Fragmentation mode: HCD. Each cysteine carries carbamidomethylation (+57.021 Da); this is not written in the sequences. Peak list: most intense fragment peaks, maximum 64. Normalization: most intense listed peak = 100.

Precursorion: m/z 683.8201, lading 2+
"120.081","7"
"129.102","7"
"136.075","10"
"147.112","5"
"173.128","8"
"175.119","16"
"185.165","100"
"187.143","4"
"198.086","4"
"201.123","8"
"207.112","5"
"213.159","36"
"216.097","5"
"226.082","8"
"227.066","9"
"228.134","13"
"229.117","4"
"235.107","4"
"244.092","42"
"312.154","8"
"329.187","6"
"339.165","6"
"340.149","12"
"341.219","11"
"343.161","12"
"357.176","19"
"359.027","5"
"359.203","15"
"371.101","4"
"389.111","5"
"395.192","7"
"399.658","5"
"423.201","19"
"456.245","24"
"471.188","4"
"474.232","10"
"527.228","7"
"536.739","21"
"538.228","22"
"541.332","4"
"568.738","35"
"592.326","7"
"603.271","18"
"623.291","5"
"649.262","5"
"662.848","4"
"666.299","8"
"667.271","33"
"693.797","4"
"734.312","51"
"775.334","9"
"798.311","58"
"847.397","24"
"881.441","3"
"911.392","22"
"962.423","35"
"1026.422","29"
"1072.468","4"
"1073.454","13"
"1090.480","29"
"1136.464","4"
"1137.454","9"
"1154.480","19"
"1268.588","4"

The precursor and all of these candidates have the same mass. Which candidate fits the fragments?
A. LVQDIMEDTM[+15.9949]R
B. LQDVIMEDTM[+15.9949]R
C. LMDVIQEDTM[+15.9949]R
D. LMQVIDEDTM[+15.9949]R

Answer: A

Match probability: 99%
Peak assignments: 175.119 (y1), 185.165 (a2), 201.123 (internal DI-CO), 213.159 (b2), 216.097 (internal QD-CO), 228.134 (internal VQ), 229.117 (internal DI), 244.092 (internal QD), 341.219 (b3), 343.161 (internal VQD), 357.176 (internal QDI), 359.203 (y3-CH4SO), 399.658 (y6^2), 423.201 (y3), 456.245 (b4), 474.232 (y4-CH4SO), 538.228 (y4), 568.738 (y9-H2O^2), 603.271 (y5-CH4SO), 649.262 (y5-H2O), 667.271 (y5), 734.312 (y6-CH4SO), 798.311 (y6), 847.397 (y7-CH4SO), 911.392 (y7), 962.423 (y8-CH4SO), 1026.422 (y8), 1090.480 (y9-CH4SO), 1136.464 (y9-H2O), 1137.454 (y9-NH3), 1154.480 (y9)